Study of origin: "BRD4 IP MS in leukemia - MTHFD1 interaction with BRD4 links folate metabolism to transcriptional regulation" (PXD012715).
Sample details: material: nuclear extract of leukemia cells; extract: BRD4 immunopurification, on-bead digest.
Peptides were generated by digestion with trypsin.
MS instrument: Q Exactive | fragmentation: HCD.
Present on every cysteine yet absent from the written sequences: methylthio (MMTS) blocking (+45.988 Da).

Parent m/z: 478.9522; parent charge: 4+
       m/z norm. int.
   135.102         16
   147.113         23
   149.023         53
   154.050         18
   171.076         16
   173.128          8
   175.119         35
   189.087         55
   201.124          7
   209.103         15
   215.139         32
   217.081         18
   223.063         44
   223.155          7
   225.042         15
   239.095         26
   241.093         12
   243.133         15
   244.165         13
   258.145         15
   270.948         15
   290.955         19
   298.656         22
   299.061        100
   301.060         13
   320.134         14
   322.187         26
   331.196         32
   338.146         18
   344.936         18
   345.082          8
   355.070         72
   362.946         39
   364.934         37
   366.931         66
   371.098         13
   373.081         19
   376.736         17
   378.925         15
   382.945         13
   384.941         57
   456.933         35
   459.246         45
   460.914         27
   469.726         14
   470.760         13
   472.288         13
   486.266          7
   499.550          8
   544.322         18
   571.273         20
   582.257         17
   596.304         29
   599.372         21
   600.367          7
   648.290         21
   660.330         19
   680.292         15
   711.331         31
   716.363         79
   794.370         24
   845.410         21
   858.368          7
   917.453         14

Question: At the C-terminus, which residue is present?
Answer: Arginine [R].

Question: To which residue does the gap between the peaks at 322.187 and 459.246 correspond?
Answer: Between the peaks lies a gap of 137.059, matching histidine (H), for which the residue mass is 137.059.

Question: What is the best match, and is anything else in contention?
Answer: SEEAHAEDSVM(ox)DHHFR
Confidence: high, 99%
Alternative assignments: n/a

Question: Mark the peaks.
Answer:
a2 189.087
y3 459.246
y1 175.119
y5 711.331
y4 596.304
y2 322.187
y6-CH4SO 794.370
y4++ 298.656
y11-CH4SO++ 648.290
b2 217.081
y11++ 680.292
y12+++ 499.550
y6 858.368

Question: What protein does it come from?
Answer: SERPINE1 mRNA-binding protein 1 (SERBP1, Q8NC51), residues 330 to 345.

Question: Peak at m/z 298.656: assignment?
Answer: That peak, m/z 298.656, is y4++: the last 4 residues (HHFR), charge 2+.